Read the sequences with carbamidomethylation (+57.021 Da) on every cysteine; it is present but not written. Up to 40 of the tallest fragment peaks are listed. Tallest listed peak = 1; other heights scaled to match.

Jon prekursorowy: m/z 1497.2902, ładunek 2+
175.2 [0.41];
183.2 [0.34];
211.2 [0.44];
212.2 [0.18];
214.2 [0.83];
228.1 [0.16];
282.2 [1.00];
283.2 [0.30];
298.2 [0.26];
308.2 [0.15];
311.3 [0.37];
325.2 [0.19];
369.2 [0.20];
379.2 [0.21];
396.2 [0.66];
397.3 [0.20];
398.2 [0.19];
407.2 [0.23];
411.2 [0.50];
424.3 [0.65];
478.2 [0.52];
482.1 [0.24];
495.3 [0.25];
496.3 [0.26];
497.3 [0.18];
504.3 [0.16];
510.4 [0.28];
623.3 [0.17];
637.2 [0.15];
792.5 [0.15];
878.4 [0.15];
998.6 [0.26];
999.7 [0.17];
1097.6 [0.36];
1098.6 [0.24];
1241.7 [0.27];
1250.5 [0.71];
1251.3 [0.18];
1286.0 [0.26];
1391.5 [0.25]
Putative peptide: VNPLAPAELVIDHSVILDVFGNASAFER
Match confidence: 90%
Modified residues: none; Calculated mass: 2992.5658 Da; Intensity explained: 44%; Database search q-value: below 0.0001; From protein: Aconitate hydratase A (acnA, A0QX20); Residues: 120-147; Protein's organism: Mycolicibacterium smegmatis; Measured neutral mass: 2992.566 Da
Annotation:
- y1+, 175.2
- b2+, 214.2
- b3+, 311.3
- b4-NH3+, 407.2
- b4+, 424.3
- b5-NH3+, 478.2
- b5+, 495.3
- y4-H2O+, 504.3
- b8+, 792.5
- y9+, 998.6
- y9+ 13C, 999.7
- y10+, 1097.6
- y10+ 13C, 1098.6
- y23++, 1250.5
- y24++, 1286.0

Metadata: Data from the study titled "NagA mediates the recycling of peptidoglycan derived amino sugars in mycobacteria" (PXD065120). The sample originates from Mycolicibacterium smegmatis. Sample conditions: material: whole cells; medium: Middlebrook 7H9; time: mid-exponential phase (OD600 0.8); genotype: wild type. The peptides come from proteins digested with trypsin. The mass spectrometer was Orbitrap Fusion. Fragment tolerance: 0.5 m/z.